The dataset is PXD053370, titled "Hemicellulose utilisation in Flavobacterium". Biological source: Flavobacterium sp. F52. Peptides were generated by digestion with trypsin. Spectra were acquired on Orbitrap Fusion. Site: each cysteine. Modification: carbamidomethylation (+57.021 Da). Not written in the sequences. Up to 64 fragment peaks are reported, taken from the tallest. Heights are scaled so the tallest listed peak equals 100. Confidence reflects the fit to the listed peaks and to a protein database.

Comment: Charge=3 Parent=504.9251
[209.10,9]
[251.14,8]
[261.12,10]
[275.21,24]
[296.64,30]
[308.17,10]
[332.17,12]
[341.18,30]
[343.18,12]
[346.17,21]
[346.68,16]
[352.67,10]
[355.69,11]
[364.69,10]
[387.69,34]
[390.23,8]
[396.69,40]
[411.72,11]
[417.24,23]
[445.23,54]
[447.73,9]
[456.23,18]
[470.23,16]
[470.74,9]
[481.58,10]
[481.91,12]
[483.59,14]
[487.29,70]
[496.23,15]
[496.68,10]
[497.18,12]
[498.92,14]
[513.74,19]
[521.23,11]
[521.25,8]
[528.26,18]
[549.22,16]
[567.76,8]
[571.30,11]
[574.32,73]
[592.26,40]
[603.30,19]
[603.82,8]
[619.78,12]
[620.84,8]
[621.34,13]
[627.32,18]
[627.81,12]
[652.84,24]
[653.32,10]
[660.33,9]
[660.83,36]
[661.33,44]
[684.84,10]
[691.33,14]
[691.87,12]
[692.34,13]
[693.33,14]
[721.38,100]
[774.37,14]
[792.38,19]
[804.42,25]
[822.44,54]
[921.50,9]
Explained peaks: y2 +KK 275.21, y3 +D 390.23, y4 +P 487.29, y5 +S 574.32, y6 +F 721.38, y7 +T 822.44, y7(2+) 411.72, y8 +V 921.50, y10(2+) +HM(+15.99) 603.30, y11(2+) +V 652.84, b2 +AH 209.10, b3 +V 308.17, b4 +H 445.23, b5 +M(+15.99) 592.26, b5(2+) 296.64, b6 +V 691.33, b6(2+) 346.17, b7 +T 792.38, b7(2+) 396.69, b8(2+) +F 470.23, b9(2+) +S 513.74, b11(2+) +PD 619.78, y7-18 804.42, y10-64(2+) 571.30, y11-64(2+) 620.84, b5-64 528.26, b7-18 774.37, b7-18(2+) 387.69, a4 417.24, p-64(3+) 483.59, p-18(3+) 498.92, PDK internal 341.18, HVHM(+15.99) internal 521.23
Rank 1: AHVHM(+15.99)VTFSPDKK (firm)
Mods: oxidation on M5
Chemical formula: C67H105N19O19S
Calculated monoisotopic mass: 1511.7555 Da
Share of listed intensity explained: 68%
Backbone bonds with an ion: 10 of 12
Stretches of unproven order: A1-H2